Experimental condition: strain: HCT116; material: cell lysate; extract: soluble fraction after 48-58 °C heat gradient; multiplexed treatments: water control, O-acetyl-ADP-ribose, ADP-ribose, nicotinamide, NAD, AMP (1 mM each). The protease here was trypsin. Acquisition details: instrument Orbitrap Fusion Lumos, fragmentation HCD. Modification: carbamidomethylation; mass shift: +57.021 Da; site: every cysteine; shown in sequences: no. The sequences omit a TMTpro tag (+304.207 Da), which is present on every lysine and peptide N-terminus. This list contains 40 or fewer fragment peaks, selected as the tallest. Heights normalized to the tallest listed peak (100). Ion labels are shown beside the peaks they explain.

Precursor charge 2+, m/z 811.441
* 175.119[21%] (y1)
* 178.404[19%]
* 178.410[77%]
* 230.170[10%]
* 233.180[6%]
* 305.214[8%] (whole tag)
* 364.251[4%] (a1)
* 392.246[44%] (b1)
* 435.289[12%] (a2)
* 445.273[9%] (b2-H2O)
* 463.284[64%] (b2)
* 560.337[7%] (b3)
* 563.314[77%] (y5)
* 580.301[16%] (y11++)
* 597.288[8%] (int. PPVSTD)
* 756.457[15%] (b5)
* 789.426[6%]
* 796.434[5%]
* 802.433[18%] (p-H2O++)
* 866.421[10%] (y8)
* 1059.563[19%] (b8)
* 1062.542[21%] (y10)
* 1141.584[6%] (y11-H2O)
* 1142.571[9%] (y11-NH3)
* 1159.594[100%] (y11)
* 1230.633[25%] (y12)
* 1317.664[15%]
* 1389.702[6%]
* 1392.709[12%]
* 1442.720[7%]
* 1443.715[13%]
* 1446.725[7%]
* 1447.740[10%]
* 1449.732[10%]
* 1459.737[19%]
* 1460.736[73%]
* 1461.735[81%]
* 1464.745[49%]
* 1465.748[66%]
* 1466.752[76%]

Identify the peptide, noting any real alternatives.
* SAPPVSTDTSSLR (99%)

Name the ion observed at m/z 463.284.
The ion observed at m/z 463.284 is b2. It represents the first 2 residues (SA), charge 1+.

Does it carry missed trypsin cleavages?
No missed cleavages.

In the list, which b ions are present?
b1, b2, b3, b5 and b8.

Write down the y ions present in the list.
y1, y5, y8, y10, y11 and y12.